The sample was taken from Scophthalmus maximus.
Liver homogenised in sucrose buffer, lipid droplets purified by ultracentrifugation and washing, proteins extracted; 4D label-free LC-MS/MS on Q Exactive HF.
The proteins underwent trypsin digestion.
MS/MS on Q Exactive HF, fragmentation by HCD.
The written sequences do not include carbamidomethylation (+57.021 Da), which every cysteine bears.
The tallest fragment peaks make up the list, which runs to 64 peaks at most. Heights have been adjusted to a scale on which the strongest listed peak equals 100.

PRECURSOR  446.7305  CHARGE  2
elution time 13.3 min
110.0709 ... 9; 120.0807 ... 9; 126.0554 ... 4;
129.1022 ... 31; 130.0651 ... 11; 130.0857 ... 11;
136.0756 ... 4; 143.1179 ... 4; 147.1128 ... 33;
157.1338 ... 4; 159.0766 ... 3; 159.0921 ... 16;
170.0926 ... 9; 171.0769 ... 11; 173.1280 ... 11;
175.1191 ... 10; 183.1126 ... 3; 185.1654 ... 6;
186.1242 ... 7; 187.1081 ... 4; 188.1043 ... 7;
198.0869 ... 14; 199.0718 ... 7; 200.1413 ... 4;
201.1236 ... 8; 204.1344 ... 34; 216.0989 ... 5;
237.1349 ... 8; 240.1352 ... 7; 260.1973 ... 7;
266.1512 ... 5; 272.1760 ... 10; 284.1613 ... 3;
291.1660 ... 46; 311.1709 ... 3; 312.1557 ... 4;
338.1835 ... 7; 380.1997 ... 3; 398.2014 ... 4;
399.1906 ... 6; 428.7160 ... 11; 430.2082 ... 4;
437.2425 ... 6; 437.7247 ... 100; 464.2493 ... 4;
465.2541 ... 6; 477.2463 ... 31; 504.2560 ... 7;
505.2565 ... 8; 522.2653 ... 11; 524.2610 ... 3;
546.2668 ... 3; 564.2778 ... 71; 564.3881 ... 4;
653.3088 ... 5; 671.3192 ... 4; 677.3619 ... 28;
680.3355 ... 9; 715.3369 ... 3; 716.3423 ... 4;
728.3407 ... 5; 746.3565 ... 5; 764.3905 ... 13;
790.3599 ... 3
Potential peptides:
* QSLSWSGK	99%
Molecular formula: C39H61N11O13
Calculated monoisotopic mass: 891.4450 Da
Cleavages seen: 7 of 7
Fragment assignments:
mz,ion
437.7247,parent-H2O(2+)
564.2778,y5
291.1660,y3
204.1344,y2
147.1128,y1
129.1022,y1-H2O
477.2463,y4
677.3619,y6
159.0921,W immonium
198.0869,b2-H2O
764.3905,y7
130.0857,y1-NH3
173.1280,int. SL-CO
201.1236,int. SL
199.0718,b2-NH3
188.1043,a2
186.1242,y2-H2O
399.1906,b4-NH3
216.0989,b2
728.3407,b7-H2O
671.3192,b6-H2O
187.1081,y2-NH3
398.2014,b4-H2O
312.1557,b3-NH3
546.2668,y5-H2O
183.1126,int. SL-H2O
311.1709,b3-H2O